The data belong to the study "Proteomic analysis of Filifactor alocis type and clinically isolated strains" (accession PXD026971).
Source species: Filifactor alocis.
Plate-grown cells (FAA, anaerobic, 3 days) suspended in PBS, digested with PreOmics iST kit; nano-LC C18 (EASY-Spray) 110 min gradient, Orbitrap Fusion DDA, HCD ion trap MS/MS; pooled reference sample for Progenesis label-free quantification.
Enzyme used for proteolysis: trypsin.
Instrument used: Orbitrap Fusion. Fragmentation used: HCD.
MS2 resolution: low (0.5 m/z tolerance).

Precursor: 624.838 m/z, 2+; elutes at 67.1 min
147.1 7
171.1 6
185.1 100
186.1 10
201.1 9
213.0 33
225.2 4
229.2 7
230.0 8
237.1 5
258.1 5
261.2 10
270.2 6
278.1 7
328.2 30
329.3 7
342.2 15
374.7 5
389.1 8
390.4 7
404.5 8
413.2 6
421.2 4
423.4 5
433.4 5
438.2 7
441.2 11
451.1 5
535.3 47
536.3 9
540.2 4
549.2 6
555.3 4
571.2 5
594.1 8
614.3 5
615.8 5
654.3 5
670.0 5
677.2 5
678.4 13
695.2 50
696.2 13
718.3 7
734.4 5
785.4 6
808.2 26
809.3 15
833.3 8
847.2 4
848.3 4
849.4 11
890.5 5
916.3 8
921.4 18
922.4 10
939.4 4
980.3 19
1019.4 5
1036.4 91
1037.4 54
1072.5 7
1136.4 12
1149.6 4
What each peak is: 147.1: y1 +K, 438.2: y3 +YQ, 535.3: y4 +P, 695.2: y5 +C[Carbamidomethyl], 808.2: y6 +I, 921.4: y7 +L, 1036.4: y8 +D, 1149.6: y9 +I, 213.0: b2 +VI, 328.2: b3 +D, 441.2: b4 +L, 258.1: y2-NH3, 421.2: y3-NH3, 677.2: y5-H2O, 1019.4: y8-NH3, 185.1: a2, 413.2: a4, 615.8: prec-H2O(2+), 536.3: y4+i, 696.2: y5+i, 809.3: y6+i, 922.4: y7+i, 1037.4: y8+i
Call: VIDLIC[Carbamidomethyl]PYQK - 0.99
Modifications: carbamidomethylation on C6
Share of listed intensity explained: 66%
Cleavages seen: 8 of 9
Taxon: Filifactor alocis
Order not shown by the fragments: Y8-Q9